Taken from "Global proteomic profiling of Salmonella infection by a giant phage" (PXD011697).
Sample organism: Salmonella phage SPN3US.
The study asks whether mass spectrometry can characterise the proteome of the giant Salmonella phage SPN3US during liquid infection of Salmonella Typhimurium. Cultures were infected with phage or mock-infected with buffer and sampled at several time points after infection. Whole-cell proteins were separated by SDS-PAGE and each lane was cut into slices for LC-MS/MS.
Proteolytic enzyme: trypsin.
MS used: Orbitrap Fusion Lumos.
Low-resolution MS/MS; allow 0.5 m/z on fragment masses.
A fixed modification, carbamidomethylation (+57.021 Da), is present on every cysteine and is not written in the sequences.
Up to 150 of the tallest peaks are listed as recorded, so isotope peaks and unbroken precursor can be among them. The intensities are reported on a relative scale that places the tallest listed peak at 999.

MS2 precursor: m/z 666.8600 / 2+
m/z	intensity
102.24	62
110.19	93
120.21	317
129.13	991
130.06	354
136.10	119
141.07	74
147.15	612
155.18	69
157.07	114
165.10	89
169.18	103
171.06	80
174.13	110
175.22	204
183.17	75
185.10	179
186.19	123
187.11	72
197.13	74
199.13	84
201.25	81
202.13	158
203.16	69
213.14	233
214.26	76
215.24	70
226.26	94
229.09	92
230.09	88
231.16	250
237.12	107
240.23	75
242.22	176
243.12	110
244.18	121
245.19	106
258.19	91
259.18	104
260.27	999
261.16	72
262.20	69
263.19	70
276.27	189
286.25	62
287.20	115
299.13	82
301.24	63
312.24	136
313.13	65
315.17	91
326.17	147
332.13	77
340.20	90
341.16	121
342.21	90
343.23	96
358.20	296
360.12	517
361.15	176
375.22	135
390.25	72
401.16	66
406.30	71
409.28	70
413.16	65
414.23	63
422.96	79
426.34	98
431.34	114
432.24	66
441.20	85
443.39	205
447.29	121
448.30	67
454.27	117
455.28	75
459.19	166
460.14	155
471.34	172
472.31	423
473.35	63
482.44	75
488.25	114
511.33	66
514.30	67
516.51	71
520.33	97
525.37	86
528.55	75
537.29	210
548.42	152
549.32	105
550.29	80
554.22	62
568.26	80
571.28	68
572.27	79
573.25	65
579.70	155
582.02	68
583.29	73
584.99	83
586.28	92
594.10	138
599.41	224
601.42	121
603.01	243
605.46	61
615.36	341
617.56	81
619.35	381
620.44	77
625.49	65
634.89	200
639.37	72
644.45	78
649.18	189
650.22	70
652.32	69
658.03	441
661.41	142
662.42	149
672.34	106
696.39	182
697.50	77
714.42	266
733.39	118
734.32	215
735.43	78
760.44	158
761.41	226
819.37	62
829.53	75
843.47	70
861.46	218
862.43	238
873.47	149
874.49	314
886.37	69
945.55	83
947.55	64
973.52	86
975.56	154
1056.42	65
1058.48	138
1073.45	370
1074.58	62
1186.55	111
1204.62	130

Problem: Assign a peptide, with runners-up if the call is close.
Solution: KGGDIKDFPDLK [99%]

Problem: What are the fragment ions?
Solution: y1+ +K (147.15); y2+ +L (260.27); y3+ +D (375.22); y4+ +P (472.31); y5+ +F (619.35); y6+ +D (734.32); y7+ +K (862.43); y8+ +I (975.56); y11+ +GGD (1204.62); y11++ (603.01); b2+ +KG (186.19); b3+ +G (243.12); b4+ +D (358.20); b5+ +I (471.34); b6+ +K (599.41); b7+ +D (714.42); b8+ +F (861.46); b10+ +PD (1073.45); b11+ +L (1186.55); y1-H2O+ (129.13); y2-H2O+ (242.22); b2-NH3+ (169.18); b4-H2O+ (340.20); b4-NH3+ (341.16); b7-H2O+ (696.39); b8-H2O+ (843.47); b5-NH3+ or y4-H2O+ (454.27); prec-H2O++ (658.03); F immonium (120.21); y4+ 13C (473.35); y5+ 13C (620.44); y6+ 13C (735.43); b10+ 13C (1074.58)

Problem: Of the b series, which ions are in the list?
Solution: b2, b3, b4, b5, b6, b7, b8, b10 and b11.

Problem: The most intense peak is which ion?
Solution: m/z 260.27 is due to y2+, that is, the last 2 residues (LK), charge 1+.

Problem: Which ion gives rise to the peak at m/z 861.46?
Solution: The peak at m/z 861.46 is assigned to b8+, which represents the first 8 residues (KGGDIKDF), charge 1+.

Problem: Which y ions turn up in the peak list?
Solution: y1, y2, y3, y4, y5, y6, y7, y8 and y11.